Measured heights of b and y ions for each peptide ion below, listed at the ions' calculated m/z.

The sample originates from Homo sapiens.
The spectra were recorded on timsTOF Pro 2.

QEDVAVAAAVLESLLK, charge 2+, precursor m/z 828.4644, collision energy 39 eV
373.135 48 b3
373.281 68 y3
460.313 58 y4
472.204 67 b4
543.241 41 b5
642.309 65 b6
702.440 14 y6
713.346 62 b7
784.384 65 b8
801.508 65 y7
872.545 74 y8
943.582 38 y9
954.489 12 b10
1014.619 100 y10
1113.688 41 y11
1184.725 47 y12
1398.820 11 y14

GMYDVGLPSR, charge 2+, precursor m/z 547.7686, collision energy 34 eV
352.133 38 b3
359.204 35 y3
467.159 47 b4
472.288 36 y4
529.309 100 y5
628.378 27 y6
743.405 57 y7
906.468 40 y8

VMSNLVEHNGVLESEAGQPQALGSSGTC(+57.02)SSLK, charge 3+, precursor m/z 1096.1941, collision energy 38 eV
260.197 17 y2
347.229 68 y3
432.191 44 b4
434.261 43 y4
541.258 48 b10++
594.292 5 y5
644.344 32 b6
696.843 60 y14++
711.856 42 b13++
752.361 32 y7
755.372 27 b14++
760.872 60 y15++
789.383 32 y16++
819.893 57 b15++
824.902 41 y17++
839.393 14 y8
883.923 16 b17++
926.425 32 y9
947.952 40 b18++
983.446 20 y10
997.460 31 y20++
1024.488 27 b9
1054.002 35 y21++
1060.507 35 b20++
1096.026 14 b21++
1096.530 100 y11
1132.047 29 y23++
1152.568 38 b22++
1167.567 7 y12
1180.578 23 b11
1224.595 19 b24++
1268.111 12 b25++
1296.622 55 b26++
1371.654 17 y27++
1392.679 37 y14
1638.779 24 b15